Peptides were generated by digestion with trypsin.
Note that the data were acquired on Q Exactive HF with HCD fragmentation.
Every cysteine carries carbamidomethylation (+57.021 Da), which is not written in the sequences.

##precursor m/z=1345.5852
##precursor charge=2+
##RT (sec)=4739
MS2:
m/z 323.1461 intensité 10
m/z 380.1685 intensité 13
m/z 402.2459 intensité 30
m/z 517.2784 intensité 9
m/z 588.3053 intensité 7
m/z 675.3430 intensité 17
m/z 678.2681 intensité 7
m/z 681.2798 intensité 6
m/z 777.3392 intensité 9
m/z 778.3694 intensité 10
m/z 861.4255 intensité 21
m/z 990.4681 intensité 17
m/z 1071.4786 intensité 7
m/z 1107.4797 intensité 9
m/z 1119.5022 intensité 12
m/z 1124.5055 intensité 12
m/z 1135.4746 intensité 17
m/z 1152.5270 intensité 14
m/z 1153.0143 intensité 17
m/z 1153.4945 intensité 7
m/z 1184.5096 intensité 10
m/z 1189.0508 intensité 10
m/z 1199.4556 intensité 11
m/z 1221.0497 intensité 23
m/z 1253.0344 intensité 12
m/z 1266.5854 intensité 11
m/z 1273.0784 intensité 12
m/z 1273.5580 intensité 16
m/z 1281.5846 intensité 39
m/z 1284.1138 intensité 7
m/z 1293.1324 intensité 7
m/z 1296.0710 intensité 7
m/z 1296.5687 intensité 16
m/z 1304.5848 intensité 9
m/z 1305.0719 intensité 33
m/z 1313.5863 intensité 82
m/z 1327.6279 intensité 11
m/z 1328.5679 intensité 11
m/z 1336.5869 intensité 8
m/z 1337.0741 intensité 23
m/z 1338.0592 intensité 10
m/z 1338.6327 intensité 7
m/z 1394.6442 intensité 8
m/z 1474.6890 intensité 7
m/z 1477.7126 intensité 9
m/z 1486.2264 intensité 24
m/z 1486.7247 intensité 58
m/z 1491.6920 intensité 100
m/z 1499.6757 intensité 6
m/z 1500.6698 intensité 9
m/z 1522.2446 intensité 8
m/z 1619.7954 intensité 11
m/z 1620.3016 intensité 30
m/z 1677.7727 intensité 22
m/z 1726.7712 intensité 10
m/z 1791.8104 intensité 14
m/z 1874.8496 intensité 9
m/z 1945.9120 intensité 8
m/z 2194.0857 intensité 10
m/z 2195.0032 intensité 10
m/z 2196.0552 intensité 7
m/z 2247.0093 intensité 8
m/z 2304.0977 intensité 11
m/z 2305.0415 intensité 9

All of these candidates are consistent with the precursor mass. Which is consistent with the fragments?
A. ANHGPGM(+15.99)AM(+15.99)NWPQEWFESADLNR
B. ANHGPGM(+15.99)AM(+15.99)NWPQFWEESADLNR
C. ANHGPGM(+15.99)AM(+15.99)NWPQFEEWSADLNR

Candidate C: ANHGPGM(+15.99)AM(+15.99)NWPQFEEWSADLNR. Counting the matched b and y ions gives 16 for A, 17 for B and 19 for C.

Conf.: 0.99
Annotation: 323.1461 b3, 380.1685 b4, 402.2459 y3, 517.2784 y4, 588.3053 y5, 675.3430 y6, 681.2798 b7, 777.3392 b14-H2O²⁺, 861.4255 y7, 990.4681 y8, 1107.4797 y18²⁺, 1119.5022 y9, 1135.4746 b11-CH4SO, 1184.5096 y20²⁺, 1199.4556 b11, 1221.0497 y21-CH4SO²⁺, 1253.0344 y21²⁺, 1266.5854 y10, 1313.5863 precursor-CH4SO²⁺, 1336.5869 precursor-H2O²⁺, 1337.0741 precursor-NH3²⁺, 1394.6442 y11, 1491.6920 y12, 1677.7727 y13, 1791.8104 y14, 1874.8496 y15-CH4SO, 2247.0093 y19-CH4SO